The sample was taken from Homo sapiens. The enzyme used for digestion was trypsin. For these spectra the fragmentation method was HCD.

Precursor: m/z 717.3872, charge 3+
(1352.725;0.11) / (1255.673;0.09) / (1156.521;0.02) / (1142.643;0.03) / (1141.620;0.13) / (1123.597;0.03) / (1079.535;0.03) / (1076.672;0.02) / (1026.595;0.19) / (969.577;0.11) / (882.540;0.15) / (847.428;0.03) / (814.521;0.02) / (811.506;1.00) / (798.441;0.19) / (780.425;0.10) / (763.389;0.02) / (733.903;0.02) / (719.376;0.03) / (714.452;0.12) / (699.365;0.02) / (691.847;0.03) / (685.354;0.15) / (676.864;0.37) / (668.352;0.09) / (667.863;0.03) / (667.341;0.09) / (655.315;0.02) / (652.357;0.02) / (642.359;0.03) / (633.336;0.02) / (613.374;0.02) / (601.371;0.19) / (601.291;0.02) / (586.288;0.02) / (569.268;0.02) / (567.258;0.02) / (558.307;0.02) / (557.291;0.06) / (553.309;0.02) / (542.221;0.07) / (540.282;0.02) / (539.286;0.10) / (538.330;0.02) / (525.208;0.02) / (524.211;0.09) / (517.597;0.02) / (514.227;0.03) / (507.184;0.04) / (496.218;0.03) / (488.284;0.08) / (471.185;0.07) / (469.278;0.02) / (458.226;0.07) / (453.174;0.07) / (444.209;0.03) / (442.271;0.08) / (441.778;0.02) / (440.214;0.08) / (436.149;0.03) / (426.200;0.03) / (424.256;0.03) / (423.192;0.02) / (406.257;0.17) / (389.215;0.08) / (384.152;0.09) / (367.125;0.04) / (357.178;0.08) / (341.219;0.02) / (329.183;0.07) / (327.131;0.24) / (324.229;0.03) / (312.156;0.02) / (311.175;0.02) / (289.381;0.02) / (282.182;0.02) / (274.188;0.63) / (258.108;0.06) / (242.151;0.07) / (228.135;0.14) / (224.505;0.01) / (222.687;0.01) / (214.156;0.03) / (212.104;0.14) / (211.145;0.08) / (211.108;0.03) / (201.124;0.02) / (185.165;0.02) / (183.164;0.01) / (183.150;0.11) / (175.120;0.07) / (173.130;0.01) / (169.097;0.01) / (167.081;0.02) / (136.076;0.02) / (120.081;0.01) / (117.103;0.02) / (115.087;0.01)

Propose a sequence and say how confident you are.
VQESIQIPNN[Deamidated]GSAPLLVDVR
How sure: 98%
Other contenders: none found

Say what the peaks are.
{"811.506": "y7", "274.188": "y2", "676.864": "y13++", "327.131": "int PNN[Deamidated]", "601.371": "y5", "1026.595": "y10", "798.441": "b7", "406.257": "y7++", "882.540": "y8", "685.354": "b6", "212.104": "int PN", "228.135": "b2", "1141.620": "y11", "714.452": "y6", "969.577": "y9", "1352.725": "y13", "183.150": "int IP-CO", "539.286": "b5-H2O", "780.425": "b7-H2O", "668.352": "y13-NH3++", "667.341": "b6-H2O", "384.152": "int PNN[Deamidated]G", "1255.673": "y12", "389.215": "y3", "357.178": "b3", "488.284": "y4", "211.145": "int IP", "440.214": "int IPNN[Deamidated]", "329.183": "a3", "471.185": "int PNN[Deamidated]GS", "458.226": "int QESI", "175.120": "y1", "242.151": "int IQ", "542.221": "int PNN[Deamidated]GSA", "258.108": "int QE", "557.291": "b5", "444.209": "b4", "426.200": "b4-H2O", "211.108": "b2-NH3", "214.156": "int IQ-CO", "667.863": "y13-H2O++", "324.229": "int PLL", "201.124": "int SI", "282.182": "int APL", "441.778": "y8++", "173.130": "int SI-CO", "169.097": "int AP"}

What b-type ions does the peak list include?
b2, b3, b4, b5, b6 and b7.